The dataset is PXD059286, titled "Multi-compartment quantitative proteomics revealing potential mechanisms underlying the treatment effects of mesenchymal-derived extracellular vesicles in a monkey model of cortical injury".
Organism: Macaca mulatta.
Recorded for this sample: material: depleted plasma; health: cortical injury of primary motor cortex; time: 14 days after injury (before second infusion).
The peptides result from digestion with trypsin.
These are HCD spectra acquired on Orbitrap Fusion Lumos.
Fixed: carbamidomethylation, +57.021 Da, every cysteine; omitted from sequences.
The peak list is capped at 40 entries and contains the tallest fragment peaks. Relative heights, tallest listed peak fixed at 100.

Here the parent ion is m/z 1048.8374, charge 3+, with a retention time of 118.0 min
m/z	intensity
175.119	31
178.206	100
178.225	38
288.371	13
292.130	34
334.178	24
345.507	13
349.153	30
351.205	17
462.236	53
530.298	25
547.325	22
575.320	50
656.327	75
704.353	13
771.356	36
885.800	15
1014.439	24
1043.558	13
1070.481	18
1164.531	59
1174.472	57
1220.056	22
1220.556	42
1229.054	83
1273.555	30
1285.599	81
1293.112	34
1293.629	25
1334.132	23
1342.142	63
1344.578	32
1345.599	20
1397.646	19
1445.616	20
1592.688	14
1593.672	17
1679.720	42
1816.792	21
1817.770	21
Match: LGYQLIEGNQVLHSFTAVCQDDGTWHR
Estimated confidence: 0.99
Lower-ranked matches: none
Molecular formula: C138H206N40O43S
Theoretical neutral mass: 3143.4883 Da
Error: +0.7 ppm
Intensity explained: 72%
Bond coverage: 16 of 26
Protein match: complement subcomponent C1r (C1R, A0A1D5QCT0)
Order not shown by the fragments: L1-Y3, G8-L12, Q20-D21, G23-H26
Fragment matches:
| m/z | ion |
|---|---|
| 175.12 | y1 |
| 292.13 | internal-YQ |
| 334.18 | b3 |
| 349.15 | internal-GYQ |
| 462.24 | b4 |
| 547.33 | a5 |
| 575.32 | b5 |
| 656.33 | y5 |
| 771.36 | y6 |
| 1014.44 | y8 |
| 1070.48 | y18-NH3 2+ |
| 1164.53 | y20 2+ |
| 1174.47 | y9 |
| 1220.06 | y21-H2O 2+ |
| 1220.56 | y21-NH3 2+ |
| 1229.05 | y21 2+ |
| 1273.56 | y10 |
| 1285.60 | y22 2+ |
| 1342.14 | y23 2+ |
| 1344.58 | y11 |
| 1397.65 | y24-NH3 2+ |
| 1445.62 | y12 |
| 1592.69 | y13 |
| 1679.72 | y14 |
| 1816.79 | y15 |